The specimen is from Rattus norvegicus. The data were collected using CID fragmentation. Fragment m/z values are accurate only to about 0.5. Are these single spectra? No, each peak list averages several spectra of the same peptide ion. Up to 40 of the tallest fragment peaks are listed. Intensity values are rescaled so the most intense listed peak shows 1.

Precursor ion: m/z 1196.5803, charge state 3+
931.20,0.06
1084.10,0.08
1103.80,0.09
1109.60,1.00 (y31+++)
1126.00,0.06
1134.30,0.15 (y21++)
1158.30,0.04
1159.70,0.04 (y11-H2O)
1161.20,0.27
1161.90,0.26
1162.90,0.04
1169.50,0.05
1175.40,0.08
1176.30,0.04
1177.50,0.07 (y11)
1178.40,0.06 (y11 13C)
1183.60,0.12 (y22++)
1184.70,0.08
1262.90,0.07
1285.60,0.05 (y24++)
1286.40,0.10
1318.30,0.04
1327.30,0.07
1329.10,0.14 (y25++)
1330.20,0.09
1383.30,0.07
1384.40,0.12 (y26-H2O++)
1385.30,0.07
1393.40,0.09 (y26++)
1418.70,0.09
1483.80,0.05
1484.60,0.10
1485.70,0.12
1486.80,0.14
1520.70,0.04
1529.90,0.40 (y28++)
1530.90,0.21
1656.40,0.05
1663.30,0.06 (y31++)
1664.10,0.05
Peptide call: M[Oxidation]DPGISWQSGFVTGTFDLQDVLFHGGSGFTVLR
How sure: 90%
Runners-up: none in contention
Modifications: oxidation on M1 | Formula: C163H239N41O49S | Calculated mass: 3586.7191 Da | Matched intensity: 48% | Order taken from the database: M1-D2, P3-I5, S6-W7, G10-F11, T13-L22, F23-R33